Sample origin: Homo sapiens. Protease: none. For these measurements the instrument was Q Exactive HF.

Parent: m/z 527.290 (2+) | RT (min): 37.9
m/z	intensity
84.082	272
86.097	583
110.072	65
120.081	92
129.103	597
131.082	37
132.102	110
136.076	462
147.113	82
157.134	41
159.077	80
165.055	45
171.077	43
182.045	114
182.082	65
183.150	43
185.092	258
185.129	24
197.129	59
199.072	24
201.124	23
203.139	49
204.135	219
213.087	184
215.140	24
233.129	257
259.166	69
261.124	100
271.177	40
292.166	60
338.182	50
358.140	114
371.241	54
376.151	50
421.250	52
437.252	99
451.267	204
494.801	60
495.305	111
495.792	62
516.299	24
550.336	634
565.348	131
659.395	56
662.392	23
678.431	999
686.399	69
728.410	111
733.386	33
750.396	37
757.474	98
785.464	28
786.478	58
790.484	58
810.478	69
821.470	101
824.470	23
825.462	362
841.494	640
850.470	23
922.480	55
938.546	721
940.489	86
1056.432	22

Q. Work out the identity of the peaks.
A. 132.102 = y1 +I | 451.267 = y3 +YR | 550.336 = y4 +V | 678.431 = y5 +K | 841.494 = y6 +Y | 421.250 = y6++ | 938.546 = y7 +P | 213.087 = b2 +DP | 376.151 = b3 +Y | 922.480 = b7 | 271.177 = y2-NH3 | 824.470 = y6-NH3 | 358.140 = b3-H2O | 185.092 = a2 | 233.129 = internal PY-CO | 261.124 = internal PY | 292.166 = internal YK | 84.082 = K-NH3 immonium | 86.097 = L/I immonium | 136.076 = Y immonium

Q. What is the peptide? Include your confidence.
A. DPYKVYRI - 99%